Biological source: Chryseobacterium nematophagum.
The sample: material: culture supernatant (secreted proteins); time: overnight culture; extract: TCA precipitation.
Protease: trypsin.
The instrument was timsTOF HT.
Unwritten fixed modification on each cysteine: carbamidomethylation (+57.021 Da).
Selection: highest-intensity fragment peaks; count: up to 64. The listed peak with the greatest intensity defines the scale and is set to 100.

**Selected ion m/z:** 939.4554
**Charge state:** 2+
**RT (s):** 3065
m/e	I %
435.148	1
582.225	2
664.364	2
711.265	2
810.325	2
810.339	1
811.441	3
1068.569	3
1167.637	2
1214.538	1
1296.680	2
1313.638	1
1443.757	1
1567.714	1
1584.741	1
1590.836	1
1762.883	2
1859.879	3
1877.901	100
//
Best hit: N(deam)GDFFEVEKFPTATFK
Probability correct: 98%
Next best: none
Modified residues: deamidation on N1
Formula: C89H124N18O27
Monoisotopic mass: 1876.8883 Da
Error: +4.2 ppm
Intensity explained: 96%
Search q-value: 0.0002
Order taken from the database: G2-D3, E8-K9, P11-T14, F15-K16
Assigned peaks:
* 435.148 = b4
* 582.225 = b5
* 664.364 = y6
* 711.265 = b6
* 810.325 = b7
* 811.441 = y7
* 1068.569 = y9
* 1167.637 = y10
* 1214.538 = b10
* 1296.680 = y11
* 1443.757 = y12
* 1567.714 = b14-17
* 1584.741 = b14
* 1590.836 = y13
* 1762.883 = y15
* 1877.901 = prec